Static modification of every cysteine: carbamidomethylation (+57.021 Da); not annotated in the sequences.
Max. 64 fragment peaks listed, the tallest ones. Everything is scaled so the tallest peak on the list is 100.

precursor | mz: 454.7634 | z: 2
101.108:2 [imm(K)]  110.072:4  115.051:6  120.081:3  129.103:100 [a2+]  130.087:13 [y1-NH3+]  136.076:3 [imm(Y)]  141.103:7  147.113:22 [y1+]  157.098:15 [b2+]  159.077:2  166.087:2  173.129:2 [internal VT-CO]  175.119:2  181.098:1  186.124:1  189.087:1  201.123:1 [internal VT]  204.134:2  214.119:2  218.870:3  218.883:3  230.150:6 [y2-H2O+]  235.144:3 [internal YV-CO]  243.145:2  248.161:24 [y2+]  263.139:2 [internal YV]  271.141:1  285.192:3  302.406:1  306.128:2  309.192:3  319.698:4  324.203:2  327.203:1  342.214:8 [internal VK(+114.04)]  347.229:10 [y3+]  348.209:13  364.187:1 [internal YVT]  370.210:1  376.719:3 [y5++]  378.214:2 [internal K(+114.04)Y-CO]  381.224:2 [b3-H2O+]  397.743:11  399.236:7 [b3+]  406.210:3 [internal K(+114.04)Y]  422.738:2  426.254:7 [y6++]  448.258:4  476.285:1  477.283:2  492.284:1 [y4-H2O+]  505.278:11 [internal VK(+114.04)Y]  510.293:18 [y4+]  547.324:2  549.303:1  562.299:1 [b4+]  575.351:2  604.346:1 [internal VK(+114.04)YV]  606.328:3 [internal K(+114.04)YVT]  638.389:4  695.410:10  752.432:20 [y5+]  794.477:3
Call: GVK(+114.04)YVTK
Estimated probability: 99%
Other possibilities: none found
Calculated monoisotopic mass: 907.5127 Da; Cleavages seen: 6 of 6; From protein: AP-3 complex subunit mu-1 (AP3M1, Q9Y2T2); Position in protein: 404-410; Observed mass: 907.512 Da; Order not shown by the fragments: none

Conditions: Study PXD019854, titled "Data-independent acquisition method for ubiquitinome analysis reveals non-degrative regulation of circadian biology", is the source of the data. Sample from Homo sapiens. Recorded for this sample: strain: U2OS; material: cells; treatment: MG132 (proteasome inhibitor); dose: 10 µM; time: 4 h; medium: DMEM with 10% fetal bovine serum; extract: diGly (K-ε-GG) antibody enrichment; fraction: pool P2. Digestion was done with trypsin. Spectra were acquired by HCD fragmentation; the instrument was Q Exactive.